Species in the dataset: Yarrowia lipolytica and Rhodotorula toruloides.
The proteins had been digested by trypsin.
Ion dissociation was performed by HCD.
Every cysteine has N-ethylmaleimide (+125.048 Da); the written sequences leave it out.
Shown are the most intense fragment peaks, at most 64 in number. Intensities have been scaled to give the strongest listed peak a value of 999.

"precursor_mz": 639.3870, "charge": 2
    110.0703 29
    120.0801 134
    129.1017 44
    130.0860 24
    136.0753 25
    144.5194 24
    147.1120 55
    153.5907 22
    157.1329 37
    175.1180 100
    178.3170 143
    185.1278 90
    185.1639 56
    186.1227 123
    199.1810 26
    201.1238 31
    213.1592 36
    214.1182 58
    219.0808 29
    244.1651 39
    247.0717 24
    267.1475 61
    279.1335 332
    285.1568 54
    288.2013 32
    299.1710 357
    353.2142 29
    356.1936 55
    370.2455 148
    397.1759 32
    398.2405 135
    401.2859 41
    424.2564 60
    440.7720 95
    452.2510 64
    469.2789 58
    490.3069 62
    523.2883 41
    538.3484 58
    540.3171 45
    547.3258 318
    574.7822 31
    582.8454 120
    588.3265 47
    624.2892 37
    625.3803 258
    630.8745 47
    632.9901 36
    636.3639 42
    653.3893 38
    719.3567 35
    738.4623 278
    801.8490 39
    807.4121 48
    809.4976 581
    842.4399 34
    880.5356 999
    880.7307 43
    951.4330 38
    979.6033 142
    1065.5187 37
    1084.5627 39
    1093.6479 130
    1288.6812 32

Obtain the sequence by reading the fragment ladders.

In neutral form, the 2+ precursor at m/z 639.3870 has a mass of 1276.759 Da.

Starting from water plus a proton (19.018), the y series reads from the C-terminus:
y1 175.1180: +156.1002 = R
y2 288.2013: +113.0833 = L/I
y3 401.2859: +113.0846 = L/I
y4 538.3484: +137.0625 = H
y5 625.3803: +87.0319 = S
y6 738.4623: +113.0820 = L/I
y7 809.4976: +71.0353 = A
y8 880.5356: +71.0380 = A
y9 979.6033: +99.0677 = V
y10 1093.6479: +114.0446 = N
Step from the final y ion to the whole peptide (MH+): 184.12 = maybe A + L/I; order not shown

The b-ion series, read from the N-terminus, with a start of 1.007 (one proton):
b2 185.1278: +184.1205 = maybe A + L/I; order not shown
b3 299.1710: +114.0432 = N
b4 398.2405: +99.0695 = V
b5 469.2789: +71.0384 = A
b6 540.3171: +71.0382 = A
b7 653.3893: +113.0722 = L/I

So far the sequence reads <184.1205>NVAALSHLLR, with masses in place of the unread parts. Each L may be isoleucine.

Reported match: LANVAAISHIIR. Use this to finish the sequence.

184.1205: LA, 184.121 by calculation
Its calculated mass is 1276.762 Da, and the precursor gives 1276.759.

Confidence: 99%
Fragment annotation: y_8+ = 880.5356, y_7+ = 809.4976, b_3+ = 299.1710, y_10++ = 547.3258, y_6+ = 738.4623, y_5+ = 625.3803, a_4+ = 370.2455, y_9+ = 979.6033, b_4+ = 398.2405, y_10+ = 1093.6479, internal NV-CO = 186.1227, y_11++ = 582.8454, y_1+ = 175.1180, y_8++ = 440.7720, b_2+ = 185.1278, b_5-NH3+ = 452.2510, y_9++ = 490.3069, internal NV = 214.1182, y_4+ = 538.3484, b_5+ = 469.2789, internal ANVA = 356.1936, internal ANV = 285.1568, p-NH3++ = 630.8745, b_6+ = 540.3171, b_7-NH3+ = 636.3639, b_6-NH3+ = 523.2883, y_3+ = 401.2859, b_7+ = 653.3893, a_2+ = 157.1329, y_2+ = 288.2013, internal IS = 201.1238, Imm-H = 110.0703